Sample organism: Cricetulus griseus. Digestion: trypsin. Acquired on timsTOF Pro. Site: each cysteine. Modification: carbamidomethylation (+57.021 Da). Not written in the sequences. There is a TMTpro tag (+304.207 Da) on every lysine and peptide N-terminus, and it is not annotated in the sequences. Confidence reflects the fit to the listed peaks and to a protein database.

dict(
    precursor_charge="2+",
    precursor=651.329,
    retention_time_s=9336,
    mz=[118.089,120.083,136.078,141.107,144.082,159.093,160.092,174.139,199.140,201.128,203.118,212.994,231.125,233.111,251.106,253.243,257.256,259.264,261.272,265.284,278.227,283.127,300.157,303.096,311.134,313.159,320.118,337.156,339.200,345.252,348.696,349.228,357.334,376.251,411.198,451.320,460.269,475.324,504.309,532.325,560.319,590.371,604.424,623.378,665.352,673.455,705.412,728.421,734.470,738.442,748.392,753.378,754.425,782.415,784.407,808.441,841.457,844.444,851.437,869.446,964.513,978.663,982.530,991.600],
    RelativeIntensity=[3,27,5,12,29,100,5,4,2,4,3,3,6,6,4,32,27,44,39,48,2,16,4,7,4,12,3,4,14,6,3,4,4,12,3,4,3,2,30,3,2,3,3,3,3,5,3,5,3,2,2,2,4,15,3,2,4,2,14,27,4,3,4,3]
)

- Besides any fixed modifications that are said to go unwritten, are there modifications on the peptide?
  No modifications to list.

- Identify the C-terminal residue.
  Aspartate, symbol D.

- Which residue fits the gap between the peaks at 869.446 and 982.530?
  The match is leucine or isoleucine (L/I): gap 113.084, residue mass 113.084.

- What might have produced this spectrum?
  AQFMSLWD (prob. 95%)

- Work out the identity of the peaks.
  m/z 320.118: y2
m/z 376.251: b1
m/z 504.309: b2
m/z 782.415: b4
m/z 869.446: b5
m/z 982.530: b6
m/z 851.437: b5-H2O
m/z 964.513: b6-H2O
m/z 623.378: a3
m/z 754.425: a4
m/z 841.457: a5
m/z 159.093: imm. W

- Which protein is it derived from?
  Outer mitochondrial transmembrane helix translocase (Atad1, A0A8C2LQ05), residues 214 to 221 (not unique: other genes encoding it, 2).

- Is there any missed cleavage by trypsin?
  Zero missed sites.

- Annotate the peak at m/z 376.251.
  The peak at m/z 376.251 comes from b1, that is, the first residue (A), charge 1+.

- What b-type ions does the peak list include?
  b1, b2, b4, b5 and b6.